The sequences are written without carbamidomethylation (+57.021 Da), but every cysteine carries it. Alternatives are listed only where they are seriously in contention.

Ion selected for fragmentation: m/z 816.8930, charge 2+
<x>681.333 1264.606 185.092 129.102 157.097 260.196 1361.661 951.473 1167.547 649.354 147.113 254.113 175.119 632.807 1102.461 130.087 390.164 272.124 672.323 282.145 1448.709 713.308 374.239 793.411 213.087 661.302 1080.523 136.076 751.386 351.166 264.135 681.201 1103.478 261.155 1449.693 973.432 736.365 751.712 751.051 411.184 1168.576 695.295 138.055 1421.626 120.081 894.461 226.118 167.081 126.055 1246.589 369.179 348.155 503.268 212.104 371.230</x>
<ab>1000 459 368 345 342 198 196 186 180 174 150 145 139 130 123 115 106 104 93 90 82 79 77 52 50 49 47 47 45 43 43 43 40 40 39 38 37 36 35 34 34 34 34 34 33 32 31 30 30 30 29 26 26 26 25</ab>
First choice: SPSPPSEGTGSPYELK (confidence 99%)
PTMs: none
Theoretical neutral mass: 1631.7679 Da
Precursor error: +2.2 ppm
Matched intensity: 80%
Cleavages seen: 11 of 15
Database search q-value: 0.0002
Protein match: Integrin alpha-2 domain-containing protein (DPMN_058602, A0A9D4C2H5)
Organism: Dreissena polymorpha
Neutral mass: 1631.771 Da
Stretches of unproven order: S1-P2, G10-S11, P12-E14
Annotated peaks: 129.102 y1-H2O, 130.087 y1-NH3, 136.076 Y immonium, 147.113 y1, 157.097 a2, 167.081 b2-H2O, 185.092 b2, 254.113 b3-H2O, 260.196 y2, 264.135 internal-PSP-H2O, 272.124 b3, 282.145 internal-PSP, 348.155 internal-SPY, 351.166 b4-H2O, 369.179 b4, 371.230 y3-H2O, 390.164 internal-PYE, 632.807 y12(2+), 649.354 y5, 672.323 y13-H2O(2+), 681.333 y13(2+), 793.411 y7, 894.461 y8, 951.473 y9, 1080.523 y10, 1167.547 y11, 1246.589 y12-H2O, 1264.606 y12, 1361.661 y13, 1448.709 y14

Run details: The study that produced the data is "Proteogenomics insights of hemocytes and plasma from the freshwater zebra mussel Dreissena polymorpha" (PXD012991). The sample was prepared from Dreissena polymorpha. Enzyme used for proteolysis: trypsin. Note that the instrument was Q Exactive.